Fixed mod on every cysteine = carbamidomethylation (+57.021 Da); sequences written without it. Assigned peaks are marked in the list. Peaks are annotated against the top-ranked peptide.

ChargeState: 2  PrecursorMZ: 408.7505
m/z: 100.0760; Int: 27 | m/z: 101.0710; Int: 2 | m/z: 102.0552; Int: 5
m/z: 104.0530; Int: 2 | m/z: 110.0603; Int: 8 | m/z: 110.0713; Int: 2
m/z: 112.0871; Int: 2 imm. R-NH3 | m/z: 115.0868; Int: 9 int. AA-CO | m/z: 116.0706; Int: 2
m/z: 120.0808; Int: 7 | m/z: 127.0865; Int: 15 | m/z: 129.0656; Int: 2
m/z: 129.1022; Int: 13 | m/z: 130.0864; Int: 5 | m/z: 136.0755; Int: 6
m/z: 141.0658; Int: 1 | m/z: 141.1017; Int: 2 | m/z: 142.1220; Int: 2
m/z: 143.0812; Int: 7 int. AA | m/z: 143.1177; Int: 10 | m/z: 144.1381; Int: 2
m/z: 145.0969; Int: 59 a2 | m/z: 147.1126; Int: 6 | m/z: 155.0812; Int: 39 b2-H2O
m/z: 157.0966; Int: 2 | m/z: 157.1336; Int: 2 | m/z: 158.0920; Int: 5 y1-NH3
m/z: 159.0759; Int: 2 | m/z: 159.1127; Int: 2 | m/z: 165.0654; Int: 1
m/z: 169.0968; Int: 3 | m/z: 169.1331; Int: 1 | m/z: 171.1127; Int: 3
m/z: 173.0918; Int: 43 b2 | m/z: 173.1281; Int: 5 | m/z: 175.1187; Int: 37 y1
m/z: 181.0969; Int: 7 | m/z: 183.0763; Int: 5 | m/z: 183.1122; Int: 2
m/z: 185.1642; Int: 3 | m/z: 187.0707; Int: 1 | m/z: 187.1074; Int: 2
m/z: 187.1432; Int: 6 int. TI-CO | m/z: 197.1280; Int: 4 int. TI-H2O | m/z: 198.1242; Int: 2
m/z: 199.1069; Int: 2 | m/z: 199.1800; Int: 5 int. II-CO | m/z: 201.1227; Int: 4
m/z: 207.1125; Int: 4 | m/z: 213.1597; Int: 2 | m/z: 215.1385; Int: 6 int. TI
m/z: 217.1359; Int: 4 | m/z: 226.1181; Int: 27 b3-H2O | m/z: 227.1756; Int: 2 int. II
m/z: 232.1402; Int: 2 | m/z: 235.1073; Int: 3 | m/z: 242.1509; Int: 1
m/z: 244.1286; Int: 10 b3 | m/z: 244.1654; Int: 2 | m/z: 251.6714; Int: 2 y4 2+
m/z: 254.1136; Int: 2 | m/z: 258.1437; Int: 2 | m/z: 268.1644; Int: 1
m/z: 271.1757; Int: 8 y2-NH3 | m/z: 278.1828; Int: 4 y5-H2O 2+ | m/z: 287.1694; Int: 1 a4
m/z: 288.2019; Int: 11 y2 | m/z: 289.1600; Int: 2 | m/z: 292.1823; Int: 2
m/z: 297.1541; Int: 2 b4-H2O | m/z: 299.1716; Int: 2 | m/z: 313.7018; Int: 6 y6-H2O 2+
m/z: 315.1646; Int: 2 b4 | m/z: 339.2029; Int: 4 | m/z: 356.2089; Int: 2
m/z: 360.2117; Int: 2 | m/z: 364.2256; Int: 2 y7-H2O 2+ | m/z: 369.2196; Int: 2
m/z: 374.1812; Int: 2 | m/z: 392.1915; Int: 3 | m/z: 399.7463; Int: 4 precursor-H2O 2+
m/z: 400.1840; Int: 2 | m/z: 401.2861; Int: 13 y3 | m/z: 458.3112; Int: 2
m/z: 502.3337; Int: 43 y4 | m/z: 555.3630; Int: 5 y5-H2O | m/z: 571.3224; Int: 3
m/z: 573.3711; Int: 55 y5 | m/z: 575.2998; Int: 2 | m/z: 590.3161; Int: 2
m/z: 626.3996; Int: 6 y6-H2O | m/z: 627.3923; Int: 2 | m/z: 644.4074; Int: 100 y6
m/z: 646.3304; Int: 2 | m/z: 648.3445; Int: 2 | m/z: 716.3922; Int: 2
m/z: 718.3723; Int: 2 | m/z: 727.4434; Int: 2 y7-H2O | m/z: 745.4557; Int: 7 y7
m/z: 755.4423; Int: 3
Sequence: ATAATIIR 0.99
PTMs: none
Chemical formula: C35H65N11O11
Calculated monoisotopic mass: 815.4865 Da
Intensity explained: 70%
Bonds covered: 7 of 7
Stretches of unproven order: none

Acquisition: The sample was sourced from Marchantia polymorpha. Conditions of this sample: run type: fraction series; material: thallus with rhizoids; pooled conditions: Tak-1, Tak-2, Mpfer-1, Mpmri-1; extract: strong cation exchange fractionation; fraction: SCX fraction 6. The digesting enzyme was trypsin. Acquired on Q Exactive Plus with HCD.